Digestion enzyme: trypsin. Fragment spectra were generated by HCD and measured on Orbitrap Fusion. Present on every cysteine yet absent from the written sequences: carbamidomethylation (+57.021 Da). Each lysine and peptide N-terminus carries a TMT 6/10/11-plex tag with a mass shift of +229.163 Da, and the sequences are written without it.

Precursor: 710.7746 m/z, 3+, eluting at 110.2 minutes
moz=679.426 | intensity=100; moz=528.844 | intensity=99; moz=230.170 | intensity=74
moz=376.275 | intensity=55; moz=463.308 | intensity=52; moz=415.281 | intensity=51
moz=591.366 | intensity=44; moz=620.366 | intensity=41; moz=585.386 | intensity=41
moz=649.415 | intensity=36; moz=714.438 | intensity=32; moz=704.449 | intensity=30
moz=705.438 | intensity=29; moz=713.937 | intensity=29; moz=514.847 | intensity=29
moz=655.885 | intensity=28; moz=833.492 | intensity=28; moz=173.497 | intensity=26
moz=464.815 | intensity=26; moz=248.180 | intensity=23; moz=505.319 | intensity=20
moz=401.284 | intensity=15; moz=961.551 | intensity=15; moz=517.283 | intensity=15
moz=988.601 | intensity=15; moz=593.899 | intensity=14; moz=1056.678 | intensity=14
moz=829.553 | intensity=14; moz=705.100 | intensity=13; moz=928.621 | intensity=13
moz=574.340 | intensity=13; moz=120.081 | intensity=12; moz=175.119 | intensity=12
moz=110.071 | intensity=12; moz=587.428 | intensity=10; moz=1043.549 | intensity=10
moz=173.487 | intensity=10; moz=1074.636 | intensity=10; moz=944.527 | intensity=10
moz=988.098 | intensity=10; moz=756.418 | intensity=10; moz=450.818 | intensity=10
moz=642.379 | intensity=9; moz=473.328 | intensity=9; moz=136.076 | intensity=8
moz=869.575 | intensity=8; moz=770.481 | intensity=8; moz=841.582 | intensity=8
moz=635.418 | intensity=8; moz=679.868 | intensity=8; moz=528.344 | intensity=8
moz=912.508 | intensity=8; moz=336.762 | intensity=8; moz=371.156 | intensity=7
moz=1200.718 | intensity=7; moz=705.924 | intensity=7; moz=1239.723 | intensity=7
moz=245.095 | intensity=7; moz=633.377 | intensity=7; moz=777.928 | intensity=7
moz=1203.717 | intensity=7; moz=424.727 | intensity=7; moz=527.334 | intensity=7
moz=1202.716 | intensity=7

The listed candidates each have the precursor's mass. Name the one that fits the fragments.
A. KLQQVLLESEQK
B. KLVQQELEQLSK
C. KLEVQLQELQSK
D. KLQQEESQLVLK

KLEVQLQELQSK, option C.

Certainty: confident, 99%
Assigned peaks: 528.844 (b5++); 230.170 (cleaved tag); 376.275 (y1); 463.308 (y2); 415.281 (b3++); 591.366 (y3); 585.386 (b6++); 649.415 (b7++); 714.438 (b8++ iso1); 704.449 (y4); 705.438 (parent-NH3+++ iso1); 713.937 (b8++); 833.492 (y5); 464.815 (b4++); 961.551 (y6); 1056.678 (b5); 829.553 (b3); 705.100 (parent-NH3+++); 928.621 (b4); 574.340 (y3-NH3); 587.428 (b1); 1074.636 (y7); 944.527 (y6-NH3); 642.379 (y9-H2O++); 770.481 (b9++)